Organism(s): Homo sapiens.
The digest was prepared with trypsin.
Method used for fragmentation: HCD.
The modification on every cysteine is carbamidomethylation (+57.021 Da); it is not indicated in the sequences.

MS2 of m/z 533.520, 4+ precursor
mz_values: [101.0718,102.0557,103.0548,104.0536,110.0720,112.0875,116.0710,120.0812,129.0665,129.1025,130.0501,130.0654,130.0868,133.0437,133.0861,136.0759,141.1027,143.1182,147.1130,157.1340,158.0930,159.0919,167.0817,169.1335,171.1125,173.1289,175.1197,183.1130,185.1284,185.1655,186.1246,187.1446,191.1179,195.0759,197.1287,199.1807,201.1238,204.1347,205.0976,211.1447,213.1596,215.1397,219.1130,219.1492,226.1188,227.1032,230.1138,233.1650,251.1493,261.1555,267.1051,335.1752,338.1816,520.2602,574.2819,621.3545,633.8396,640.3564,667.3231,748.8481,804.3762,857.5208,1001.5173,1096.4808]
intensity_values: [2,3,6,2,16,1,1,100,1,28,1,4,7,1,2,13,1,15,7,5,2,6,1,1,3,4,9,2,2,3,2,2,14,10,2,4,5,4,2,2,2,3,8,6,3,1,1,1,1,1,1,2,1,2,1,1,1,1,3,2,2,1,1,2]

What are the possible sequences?
#1 FAVFGLGNKTYEHFNAMGK, 90%

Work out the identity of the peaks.
imm(F) (120.08), y(1)-H2O (129.10), imm(H) (110.07), internal-AV-CO (143.12), a(2) (191.12), imm(Y) (136.08), b(2) (219.11), y(1) (147.11), y(1)-NH3 (130.09), y(2) (204.13), y(6) (667.32), imm(E) (102.06), internal-AV (171.11), y(9) (1096.48), imm(M) (104.05), y(3) (335.18), y(7) (804.38), internal-FG (205.10), y(2)-H2O (186.12), y(13)^2 (748.85), y(5) (520.26)

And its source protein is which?
NADPH--cytochrome P450 reductase (POR, P16435), residues 168 to 186.

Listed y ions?
y1, y2, y3, y5, y6, y7, y9 and y13.

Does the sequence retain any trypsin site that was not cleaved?
Yes, 1: after K9.